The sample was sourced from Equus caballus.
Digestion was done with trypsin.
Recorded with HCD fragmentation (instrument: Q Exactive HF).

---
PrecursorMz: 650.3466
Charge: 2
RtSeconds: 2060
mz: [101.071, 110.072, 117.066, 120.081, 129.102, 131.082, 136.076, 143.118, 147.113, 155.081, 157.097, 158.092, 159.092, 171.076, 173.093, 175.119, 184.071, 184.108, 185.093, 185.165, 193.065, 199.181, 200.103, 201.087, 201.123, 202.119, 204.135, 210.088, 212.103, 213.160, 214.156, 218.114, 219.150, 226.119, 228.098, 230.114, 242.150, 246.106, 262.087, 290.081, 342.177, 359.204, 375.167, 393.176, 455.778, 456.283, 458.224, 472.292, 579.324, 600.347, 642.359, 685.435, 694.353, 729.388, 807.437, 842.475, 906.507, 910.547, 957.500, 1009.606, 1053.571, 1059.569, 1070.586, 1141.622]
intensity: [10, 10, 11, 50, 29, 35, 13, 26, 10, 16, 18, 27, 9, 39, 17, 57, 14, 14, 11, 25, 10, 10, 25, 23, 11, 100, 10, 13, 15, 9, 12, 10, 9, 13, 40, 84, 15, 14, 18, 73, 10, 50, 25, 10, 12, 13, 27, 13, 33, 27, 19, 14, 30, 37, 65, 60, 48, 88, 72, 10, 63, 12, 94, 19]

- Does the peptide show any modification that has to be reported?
  Yes, it bears carbamidomethylation on the N-terminus.

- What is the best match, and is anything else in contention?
  [+57.0215]-TALDLEQIPSR (highly likely)

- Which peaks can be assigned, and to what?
  - a2, 202.119
- y9, 1070.586
- b2, 230.114
- y8, 957.500
- y7, 842.475
- y1, 175.119
- y3, 359.204
- y6, 729.388
- a1, 131.082
- y1-17, 158.092
- y5, 600.347
- b4, 458.224
- y10, 1141.622
- internal PS-28, 157.097
- internal QI, 242.150
- b2-18, 212.103
- y4, 472.292
- internal QI-28, 214.156
- internal PS, 185.093
- y3-17, 342.177
- imm. Q, 101.071